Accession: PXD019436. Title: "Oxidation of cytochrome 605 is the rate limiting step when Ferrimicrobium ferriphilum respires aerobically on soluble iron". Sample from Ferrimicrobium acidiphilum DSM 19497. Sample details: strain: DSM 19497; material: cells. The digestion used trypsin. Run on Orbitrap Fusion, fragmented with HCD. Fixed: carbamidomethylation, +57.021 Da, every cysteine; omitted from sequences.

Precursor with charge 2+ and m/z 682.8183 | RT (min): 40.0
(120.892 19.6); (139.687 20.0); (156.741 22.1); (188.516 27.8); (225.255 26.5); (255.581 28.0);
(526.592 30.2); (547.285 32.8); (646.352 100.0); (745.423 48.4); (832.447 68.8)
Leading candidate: GSDGSESVVETAAR
Conf.: 0.90
Modifications: none
Elemental formula: C53H89N17O25
Calculated mass: 1363.6216 Da
Intensity explained: 59%
Bond coverage: 4 of 13
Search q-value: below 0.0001
Source protein: Carbon monoxide dehydrogenase medium chain (cutM2, A0A0D8FV11)
Residues: 235-248
Neutral mass: 1363.622 Da
Order not fixed by the main ion series: G1-E6, E10-R14
Peak identities: 547.29 -> y5, 646.35 -> y6, 745.42 -> y7, 832.45 -> y8